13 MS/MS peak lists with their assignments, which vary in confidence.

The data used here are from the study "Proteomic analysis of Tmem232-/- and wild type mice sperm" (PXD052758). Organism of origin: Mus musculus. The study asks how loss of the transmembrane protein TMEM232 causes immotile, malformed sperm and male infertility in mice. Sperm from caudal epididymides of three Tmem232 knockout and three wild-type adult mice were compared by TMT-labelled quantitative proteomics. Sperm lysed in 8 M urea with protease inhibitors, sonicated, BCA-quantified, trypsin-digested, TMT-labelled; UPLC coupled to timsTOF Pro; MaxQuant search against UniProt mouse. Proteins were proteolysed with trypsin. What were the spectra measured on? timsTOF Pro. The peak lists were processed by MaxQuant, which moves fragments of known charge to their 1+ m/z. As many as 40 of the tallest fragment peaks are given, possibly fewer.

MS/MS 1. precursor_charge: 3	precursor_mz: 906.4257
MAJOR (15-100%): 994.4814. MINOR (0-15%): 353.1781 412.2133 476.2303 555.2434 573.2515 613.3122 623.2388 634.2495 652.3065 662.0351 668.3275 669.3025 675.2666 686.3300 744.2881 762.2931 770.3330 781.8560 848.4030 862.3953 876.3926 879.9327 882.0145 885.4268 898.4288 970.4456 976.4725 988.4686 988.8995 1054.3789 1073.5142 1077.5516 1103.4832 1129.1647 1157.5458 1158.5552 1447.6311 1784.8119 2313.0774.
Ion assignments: 555.2434 (b_5-H2O), 573.2515 (b_5), 668.3275 (b_6-H2O), 669.3025 (b_6-NH3), 686.3300 (b_6), 976.4725 (y_9-H2O), 994.4814 (y_9), 1157.5458 (y_10), 1158.5552 (y_10 isotope), 1447.6311 (b_13)
Assignment: ENSEILSGSWSEQLYPEGTQATYK - 0.90
Modified residues: none
Neutral mass: 2716.255 Da

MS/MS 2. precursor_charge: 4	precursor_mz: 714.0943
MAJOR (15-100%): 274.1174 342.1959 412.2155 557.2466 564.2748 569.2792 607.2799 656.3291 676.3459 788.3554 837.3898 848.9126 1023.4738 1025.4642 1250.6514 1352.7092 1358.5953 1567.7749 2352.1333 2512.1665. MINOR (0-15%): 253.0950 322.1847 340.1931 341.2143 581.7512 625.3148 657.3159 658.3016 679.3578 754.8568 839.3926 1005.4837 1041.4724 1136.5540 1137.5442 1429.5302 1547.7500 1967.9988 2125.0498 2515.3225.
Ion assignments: 342.1959 (b_3), 412.2155 (b_7-H2O++), 557.2466 (PNKC(cam)G internal), 564.2748 (y_4), 625.3148 (y_9++), 837.3898 (y_6), 848.9126 (y_13++), 1005.4837 (y_7-H2O), 1023.4738 (y_7), 1136.5540 (y_8), 1358.5953 (b_12-NH3), 1547.7500 (y_12-H2O), 2352.1333 (y_19), 2512.1665 (y_20)
Assignment: EVLC(cam)PNKC(cam)GVMSQTLIWC(cam)LKC(cam)EK - 0.90
Modified residues: carbamidomethylation on C4, carbamidomethylation on C8, carbamidomethylation on C18 and carbamidomethylation on C21
Neutral mass: 2852.348 Da

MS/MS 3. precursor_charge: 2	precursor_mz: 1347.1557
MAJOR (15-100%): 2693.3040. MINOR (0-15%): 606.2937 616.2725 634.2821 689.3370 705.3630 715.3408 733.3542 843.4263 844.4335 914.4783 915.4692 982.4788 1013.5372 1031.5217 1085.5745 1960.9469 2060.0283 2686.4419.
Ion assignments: 606.2937 (a_7), 616.2725 (b_7-H2O), 634.2821 (b_7), 705.3630 (a_8), 715.3408 (b_8-H2O), 733.3542 (b_8), 843.4263 (y_8), 914.4783 (y_9), 1013.5372 (y_10), 1960.9469 (y_21), 2060.0283 (y_22), 2693.3040 (precursor)
Assignment: SMATSGVVPGGGFMASATAVAGPEVQTGR - 0.60 or something unlisted - 0.40
Neutral mass: 2692.297 Da

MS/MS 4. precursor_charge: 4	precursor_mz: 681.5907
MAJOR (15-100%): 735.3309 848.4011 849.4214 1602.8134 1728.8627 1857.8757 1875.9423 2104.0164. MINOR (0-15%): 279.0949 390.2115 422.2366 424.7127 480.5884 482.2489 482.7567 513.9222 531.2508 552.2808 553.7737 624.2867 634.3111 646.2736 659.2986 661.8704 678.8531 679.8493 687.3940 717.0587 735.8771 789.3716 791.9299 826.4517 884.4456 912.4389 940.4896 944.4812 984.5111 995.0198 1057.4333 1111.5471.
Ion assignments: 390.2115 (y_3), 424.7127 (b_8++), 482.2489 (y_7++), 531.2508 (b_5-H2O), 661.8704 (y_10++), 735.3309 (b_7), 848.4011 (b_8), 995.0198 (y_16++), 1728.8627 (y_14), 1875.9423 (y_15), 2104.0164 (y_17)
Assignment: KDTFGADIFGAYDVLFHHWLQSR - 0.90
Modified residues: none
Neutral mass: 2722.334 Da

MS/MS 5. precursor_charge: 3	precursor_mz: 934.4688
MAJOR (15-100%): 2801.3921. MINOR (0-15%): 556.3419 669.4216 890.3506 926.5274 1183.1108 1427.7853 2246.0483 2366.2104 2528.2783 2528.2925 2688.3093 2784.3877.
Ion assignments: 556.3419 (y_5), 669.4216 (y_6), 2246.0483 (b_20), 2688.3093 (y_24), 2801.3921 (precursor)
Assignment: ILHMAEGIDIGEM(ox)PSYDLMLPKPSK - 0.25 or ILHM(ox)AEGIDIGEMPSYDLMLPKPSK - 0.20 or ILHMAEGIDIGEMPSYDLM(ox)LPKPSK - 0.15 or LC(cam)YNSNHENLKPQYLEQLPAQLK at M+1 - 0.10 or something unlisted - 0.30
Neutral mass: 2800.385 Da

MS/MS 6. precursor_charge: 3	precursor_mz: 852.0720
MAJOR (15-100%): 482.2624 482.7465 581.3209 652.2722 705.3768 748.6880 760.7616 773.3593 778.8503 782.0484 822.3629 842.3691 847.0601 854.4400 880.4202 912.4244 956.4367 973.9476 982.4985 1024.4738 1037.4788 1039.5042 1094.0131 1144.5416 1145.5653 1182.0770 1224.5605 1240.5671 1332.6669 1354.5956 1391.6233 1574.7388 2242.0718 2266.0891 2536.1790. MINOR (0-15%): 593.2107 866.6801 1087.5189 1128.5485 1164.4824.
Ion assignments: 482.2624 (y_4), 482.7465 (y_8-H2O++), 581.3209 (y_5), 842.3691 (b_16-NH3++), 854.4400 (y_7), 880.4202 (b_8), 982.4985 (y_8), 1128.5485 (y_9-NH3), 1145.5653 (y_9), 1224.5605 (b_12), 1391.6233 (b_14-H2O), 2266.0891 (y_20)
Assignment: SSNPPHIFASADNAYQC(cam)LVTFSK - 0.90
Modified residues: carbamidomethylation on C17
Neutral mass: 2553.194 Da

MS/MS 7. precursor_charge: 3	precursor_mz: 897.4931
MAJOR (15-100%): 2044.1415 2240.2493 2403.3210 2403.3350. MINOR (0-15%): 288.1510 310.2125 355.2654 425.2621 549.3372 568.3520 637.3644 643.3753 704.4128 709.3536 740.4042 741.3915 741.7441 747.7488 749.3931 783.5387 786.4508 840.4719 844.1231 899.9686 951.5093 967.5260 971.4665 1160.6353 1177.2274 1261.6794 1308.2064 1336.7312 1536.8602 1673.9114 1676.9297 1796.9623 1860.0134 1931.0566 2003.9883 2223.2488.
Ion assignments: 288.1510 (b_3), 310.2125 (PVL internal), 425.2621 (y_3), 740.4042 (y_6), 967.5260 (y_8), 1336.7312 (y_12), 1536.8602 (y_14), 1673.9114 (y_15), 1860.0134 (y_17), 1931.0566 (y_18), 2044.1415 (y_19), 2223.2488 (y_21-NH3), 2240.2493 (y_21), 2403.3210 (y_22)
Assignment: STVYPVLASVHSLGQALQVSIDHLR - 0.90
Modified residues: none
Neutral mass: 2689.457 Da

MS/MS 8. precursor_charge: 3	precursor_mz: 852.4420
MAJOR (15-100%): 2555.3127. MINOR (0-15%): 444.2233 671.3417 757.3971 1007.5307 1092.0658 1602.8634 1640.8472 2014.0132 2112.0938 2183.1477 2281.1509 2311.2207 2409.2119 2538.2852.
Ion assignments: 444.2233 (b_4), 1092.0658 (y_20++), 1640.8472 (y_15), 2112.0938 (y_19), 2183.1477 (y_20), 2281.1509 (b_21), 2311.2207 (y_21), 2409.2119 (b_22), 2555.3127 (precursor)
Assignment: (ac)-AMKAVC(cam)VLKGDGPVQGTIHFEQK - 0.90
Modified residues: acetylation on the N-terminus and carbamidomethylation on C6
Neutral mass: 2554.304 Da

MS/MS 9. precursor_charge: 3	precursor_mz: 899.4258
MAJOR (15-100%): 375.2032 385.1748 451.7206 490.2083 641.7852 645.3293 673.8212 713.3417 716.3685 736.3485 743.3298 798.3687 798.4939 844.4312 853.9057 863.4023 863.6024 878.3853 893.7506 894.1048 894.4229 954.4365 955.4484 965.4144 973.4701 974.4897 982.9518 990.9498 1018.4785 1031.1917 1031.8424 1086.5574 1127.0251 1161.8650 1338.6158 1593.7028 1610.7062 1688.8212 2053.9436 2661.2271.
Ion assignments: 375.2032 (y_3), 385.1748 (APSE internal), 645.3293 (y_6), 716.3685 (y_7), 844.4312 (y_8), 863.4023 (y_17-NH3++), 893.7506 (precursor-NH3+++), 954.4365 (b_9), 955.4484 (y_9-H2O), 973.4701 (y_9), 990.9498 (b_19++), 1086.5574 (y_10), 1338.6158 (b_13), 1593.7028 (b_16-NH3), 1610.7062 (b_16)
Assignment: M(ox)AEIGEHVAPSEAANSLEQAQAAAER - 0.90
Modified residues: oxidation on M1
Neutral mass: 2695.256 Da

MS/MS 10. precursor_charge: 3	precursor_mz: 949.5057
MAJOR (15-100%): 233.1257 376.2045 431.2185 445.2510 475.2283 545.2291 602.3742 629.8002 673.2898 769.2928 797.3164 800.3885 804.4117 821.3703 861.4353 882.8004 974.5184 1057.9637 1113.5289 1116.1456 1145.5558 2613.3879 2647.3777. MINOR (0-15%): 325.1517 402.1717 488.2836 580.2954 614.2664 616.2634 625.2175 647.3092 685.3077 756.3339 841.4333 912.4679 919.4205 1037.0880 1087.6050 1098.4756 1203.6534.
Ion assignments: 431.2185 (y_9++), 445.2510 (y_5), 756.3339 (b_8-H2O), 804.4117 (y_8), 861.4353 (y_9), 882.8004 (y_28+++), 974.5184 (y_10), 1037.0880 (y_22++), 1087.6050 (y_11)
Assignment: VTPGSTC(cam)AVFGLGGVGLSVIIGC(cam)KAAGAAR - 0.60 or something unlisted - 0.40
Neutral mass: 2845.495 Da

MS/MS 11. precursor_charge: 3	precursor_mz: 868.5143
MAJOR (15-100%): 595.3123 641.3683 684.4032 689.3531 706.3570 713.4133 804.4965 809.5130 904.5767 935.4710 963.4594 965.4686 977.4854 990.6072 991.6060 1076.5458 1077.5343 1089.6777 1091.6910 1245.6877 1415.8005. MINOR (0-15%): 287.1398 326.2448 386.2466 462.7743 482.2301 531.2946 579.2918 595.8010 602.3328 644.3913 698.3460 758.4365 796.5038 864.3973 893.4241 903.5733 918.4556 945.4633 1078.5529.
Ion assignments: 326.2448 (LLV internal), 706.3570 (b_6), 804.4965 (y_7), 903.5733 (y_8), 904.5767 (y_8 isotope), 935.4710 (a_9), 945.4633 (b_9-H2O), 963.4594 (b_9), 990.6072 (y_9), 991.6060 (y_9 isotope), 1076.5458 (b_10), 1089.6777 (y_10), 1415.8005 (b_13)
Assignment: VAYWSVGEALILLVVSVGQVFLLK - 0.90
Modified residues: none
Neutral mass: 2602.521 Da

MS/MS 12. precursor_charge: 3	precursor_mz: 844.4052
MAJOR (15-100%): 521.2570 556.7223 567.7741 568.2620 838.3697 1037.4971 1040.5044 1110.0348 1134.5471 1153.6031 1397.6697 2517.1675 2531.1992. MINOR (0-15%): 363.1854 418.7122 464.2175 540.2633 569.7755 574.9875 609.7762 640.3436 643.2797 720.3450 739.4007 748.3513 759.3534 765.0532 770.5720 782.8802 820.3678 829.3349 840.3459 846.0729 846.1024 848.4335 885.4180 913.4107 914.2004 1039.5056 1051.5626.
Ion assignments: 363.1854 (y_3), 464.2175 (b_7++), 567.7741 (y_11++), 759.3534 (y_20+++), 782.8802 (b_13-NH3++), 1037.4971 (y_10), 1040.5044 (b_8), 1134.5471 (y_11), 1153.6031 (b_9), 1397.6697 (b_11), 2531.1992 (precursor)
Assignment: VRTC(cam)HLC(cam)LLEDPSLGC(cam)ISGSEK - 0.90
Modified residues: carbamidomethylation on C4, carbamidomethylation on C7 and carbamidomethylation on C16
Neutral mass: 2530.194 Da

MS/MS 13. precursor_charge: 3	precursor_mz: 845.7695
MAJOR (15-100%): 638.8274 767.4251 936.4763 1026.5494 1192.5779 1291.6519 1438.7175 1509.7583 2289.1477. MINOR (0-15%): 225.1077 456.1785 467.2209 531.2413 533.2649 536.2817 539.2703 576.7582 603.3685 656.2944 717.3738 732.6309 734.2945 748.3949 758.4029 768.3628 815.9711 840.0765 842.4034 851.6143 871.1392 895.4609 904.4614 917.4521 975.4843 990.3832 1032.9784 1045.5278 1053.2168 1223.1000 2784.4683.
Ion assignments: 603.3685 (y_5), 917.4521 (y_15-NH3++), 936.4763 (b_8), 1026.5494 (y_8), 1192.5779 (b_10), 1291.6519 (b_11), 1438.7175 (b_12), 1509.7583 (b_13), 2289.1477 (y_19)
Assignment: FVSLTHHNQQVFAPYYTEILK - 0.90
Modified residues: none
Neutral mass: 2534.287 Da